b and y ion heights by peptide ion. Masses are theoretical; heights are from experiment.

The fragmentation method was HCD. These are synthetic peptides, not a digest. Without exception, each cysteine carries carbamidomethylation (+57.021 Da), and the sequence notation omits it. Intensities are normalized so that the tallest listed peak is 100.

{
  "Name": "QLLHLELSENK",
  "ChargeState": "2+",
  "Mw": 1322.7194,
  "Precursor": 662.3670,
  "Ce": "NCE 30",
  "mz": [147.113,242.150,261.156,355.234,390.198,477.230,485.254,492.293,541.796,590.314,598.338,605.377,719.357,734.420,832.441,847.504,934.536,969.500,1063.578,1082.584,1177.621],
  "intensity": [37,100,86,31,13,36,72,21,42,36,15,15,63,16,92,14,10,97,12,72,9],
  "label": ["y1","b2","y2","b3","y3","y4","y8²⁺","b4","y9²⁺","y5","y10²⁺","b5","y6","b6","y7","b7","b8","y8","b9","y9","b10"]
}

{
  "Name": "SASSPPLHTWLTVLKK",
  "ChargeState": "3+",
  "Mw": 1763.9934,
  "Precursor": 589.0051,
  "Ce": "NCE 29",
  "mz": [147.113,159.076,246.108,275.208,333.140,388.292,487.360,494.813,563.343,668.411,701.492,716.937,760.453,803.969,839.488,887.571,988.619,1125.678,1238.762,1335.815],
  "intensity": [13,34,6,5,1,3,1,1,3,13,2,100,21,52,2,2,4,2,2,5],
  "label": ["y1","b2","b3","y2","b4","y3","y4","y8²⁺","y9²⁺","y11²⁺","y6","y12²⁺","y13²⁺","y14²⁺","y15²⁺","y7","y8","y9","y10","y11"]
}

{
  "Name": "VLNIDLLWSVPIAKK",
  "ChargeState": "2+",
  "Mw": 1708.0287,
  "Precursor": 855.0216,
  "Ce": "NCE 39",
  "mz": [147.113,213.160,275.208,327.203,346.245,440.287,459.329,555.314,556.382,655.450,668.398,742.482,928.561,1041.646,1154.730,1269.757,1382.841],
  "intensity": [10,47,19,43,28,4,5,10,100,9,5,16,20,8,4,7,2],
  "label": ["y1","b2","y2","b3","y3","b4","y4","b5","y5","y6","b6","y7","y8","y9","y10","y11","y12"]
}